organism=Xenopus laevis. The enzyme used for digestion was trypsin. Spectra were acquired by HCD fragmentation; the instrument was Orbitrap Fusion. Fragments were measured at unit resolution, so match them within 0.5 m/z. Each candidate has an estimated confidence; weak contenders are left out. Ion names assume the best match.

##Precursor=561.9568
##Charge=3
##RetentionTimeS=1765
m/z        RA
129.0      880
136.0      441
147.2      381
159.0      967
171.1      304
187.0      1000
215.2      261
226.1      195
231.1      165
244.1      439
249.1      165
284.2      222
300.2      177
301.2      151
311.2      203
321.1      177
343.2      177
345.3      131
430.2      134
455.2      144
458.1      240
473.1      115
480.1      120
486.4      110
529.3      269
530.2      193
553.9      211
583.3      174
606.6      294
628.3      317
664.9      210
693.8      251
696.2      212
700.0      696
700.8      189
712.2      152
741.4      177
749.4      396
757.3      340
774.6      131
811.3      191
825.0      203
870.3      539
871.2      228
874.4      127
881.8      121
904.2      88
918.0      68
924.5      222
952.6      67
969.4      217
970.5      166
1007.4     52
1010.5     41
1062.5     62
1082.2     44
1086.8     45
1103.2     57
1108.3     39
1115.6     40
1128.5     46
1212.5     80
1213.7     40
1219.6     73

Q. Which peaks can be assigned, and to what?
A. 147.2: y1 +K, 284.2: y2 +H, 628.3: y5 +TNE, 757.3: y6 +E, 870.3: y7 +L, 969.4: y8 +V, 1212.5: y10 +DK, 700.0: y12++ +SV, 749.4: y13++ +V, 187.0: b2 +DA, 129.0: y1-H2O, 159.0: a2, 455.2: b9-H2O++ or b5-NH3, 871.2: y7 isotope, 970.5: y8 isotope, 1213.7: y10 isotope

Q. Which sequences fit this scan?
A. DAVSVDKVLETNEHK (very high, 99%)

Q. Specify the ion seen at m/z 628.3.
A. The peak at m/z 628.3 is y5: the last 5 residues (TNEHK), charge 1+.